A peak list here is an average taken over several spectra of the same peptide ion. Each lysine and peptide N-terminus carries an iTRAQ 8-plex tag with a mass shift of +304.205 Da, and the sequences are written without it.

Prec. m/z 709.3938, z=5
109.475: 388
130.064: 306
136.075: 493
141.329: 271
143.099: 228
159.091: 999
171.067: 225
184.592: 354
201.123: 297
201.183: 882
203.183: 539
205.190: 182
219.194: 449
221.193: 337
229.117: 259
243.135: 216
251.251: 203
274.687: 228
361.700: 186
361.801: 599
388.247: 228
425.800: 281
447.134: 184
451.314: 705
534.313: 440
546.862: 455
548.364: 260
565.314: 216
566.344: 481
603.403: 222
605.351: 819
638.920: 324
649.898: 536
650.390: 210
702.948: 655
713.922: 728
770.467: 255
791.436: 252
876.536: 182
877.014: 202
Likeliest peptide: LKLELAQFAELEAFSQ(deam)FSSDLDK (confidence 0.80); else LKLELAQ(deam)FAELEAFSQFSSDLDK (confidence 0.10)
The site of the modification is ambiguous.
Fragment matches for the first candidate:
y1	451.314
b7^2	702.948
y2	566.344
b4^2	546.862
b6^2	638.920
b2^2	425.800
b5^2	603.403

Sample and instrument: The sample derives from Arabidopsis thaliana. The spectra were recorded with HCD fragmentation.